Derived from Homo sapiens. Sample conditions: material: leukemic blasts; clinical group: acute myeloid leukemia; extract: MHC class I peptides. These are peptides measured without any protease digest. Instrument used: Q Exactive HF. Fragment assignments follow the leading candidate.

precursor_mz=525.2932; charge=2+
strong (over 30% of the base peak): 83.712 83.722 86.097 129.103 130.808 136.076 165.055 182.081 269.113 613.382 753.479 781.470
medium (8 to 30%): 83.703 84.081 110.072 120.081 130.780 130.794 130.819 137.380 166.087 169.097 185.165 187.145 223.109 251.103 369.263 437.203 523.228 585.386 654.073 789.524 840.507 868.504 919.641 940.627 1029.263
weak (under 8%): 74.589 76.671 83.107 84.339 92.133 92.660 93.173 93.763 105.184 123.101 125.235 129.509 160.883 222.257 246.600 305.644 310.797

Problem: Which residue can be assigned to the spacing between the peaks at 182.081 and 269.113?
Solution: Taking the difference yields 87.032, in agreement with serine (S), residue mass 87.032.

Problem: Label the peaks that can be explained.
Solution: 86.10 -> immonium L/I, 120.08 -> immonium F, 136.08 -> immonium Y, 169.10 -> int(PA), 182.08 -> y1, 185.17 -> a2, 251.10 -> y2-H2O, 269.11 -> y2, 369.26 -> b3, 437.20 -> y4, 585.39 -> a5, 613.38 -> b5, 753.48 -> a7, 781.47 -> b7, 840.51 -> a8, 868.50 -> b8

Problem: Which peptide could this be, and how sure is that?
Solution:
1. VLRPFPASY | 0.99

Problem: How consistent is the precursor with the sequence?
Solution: +1.2 ppm, based on a calculated m/z of 525.2926.

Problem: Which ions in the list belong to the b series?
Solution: b3, b5, b7 and b8.